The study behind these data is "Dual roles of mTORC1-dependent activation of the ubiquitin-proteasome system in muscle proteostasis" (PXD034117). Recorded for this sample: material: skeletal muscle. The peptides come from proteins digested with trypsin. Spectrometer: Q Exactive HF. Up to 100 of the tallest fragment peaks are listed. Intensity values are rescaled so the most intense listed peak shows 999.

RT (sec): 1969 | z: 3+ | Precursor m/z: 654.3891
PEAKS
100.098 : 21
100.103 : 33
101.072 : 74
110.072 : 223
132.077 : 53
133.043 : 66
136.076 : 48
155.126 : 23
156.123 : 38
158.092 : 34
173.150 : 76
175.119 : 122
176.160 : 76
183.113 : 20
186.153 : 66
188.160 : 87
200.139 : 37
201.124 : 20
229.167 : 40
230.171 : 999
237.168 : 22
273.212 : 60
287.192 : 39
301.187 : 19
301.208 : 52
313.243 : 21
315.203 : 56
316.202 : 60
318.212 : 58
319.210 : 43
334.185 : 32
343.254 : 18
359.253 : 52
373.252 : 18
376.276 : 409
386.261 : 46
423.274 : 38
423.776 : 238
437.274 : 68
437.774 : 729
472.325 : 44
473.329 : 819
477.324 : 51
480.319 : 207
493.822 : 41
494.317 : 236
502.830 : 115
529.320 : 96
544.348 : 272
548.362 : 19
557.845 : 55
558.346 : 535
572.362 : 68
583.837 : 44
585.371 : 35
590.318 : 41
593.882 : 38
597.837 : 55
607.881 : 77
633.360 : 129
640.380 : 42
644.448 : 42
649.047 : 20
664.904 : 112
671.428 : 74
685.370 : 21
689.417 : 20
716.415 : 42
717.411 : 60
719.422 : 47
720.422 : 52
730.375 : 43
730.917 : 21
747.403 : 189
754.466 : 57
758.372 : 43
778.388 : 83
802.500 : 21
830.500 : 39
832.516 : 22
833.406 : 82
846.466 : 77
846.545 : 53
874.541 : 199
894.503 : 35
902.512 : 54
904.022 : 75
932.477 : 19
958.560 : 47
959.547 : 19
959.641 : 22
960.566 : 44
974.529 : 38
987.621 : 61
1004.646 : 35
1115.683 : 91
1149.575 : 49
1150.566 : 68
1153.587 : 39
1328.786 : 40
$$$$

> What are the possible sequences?
(tmt)-GK(tmt)TEIQVNC(cam)PK(tmt)
Confidence in the match: high

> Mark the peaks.
- 376.276: y_1
- 473.329: y_2
- 237.168: y_2++
- 633.360: y_3
- 747.403: y_4
- 846.466: y_5
- 974.529: y_6
- 287.192: b_1
- 644.448: b_2
- 373.252: b_3++
- 874.541: b_4
- 437.774: b_4++
- 987.621: b_5
- 494.317: b_5++
- 1115.683: b_6
- 558.346: b_6++
- 607.881: b_7++
- 1328.786: b_8
- 664.904: b_8++
- 359.253: y_1-NH3
- 730.375: y_4-NH3
- 846.545: a_4
- 101.072: Q immonium
- 133.043: C(cam) immonium
- 230.171: cleaved tag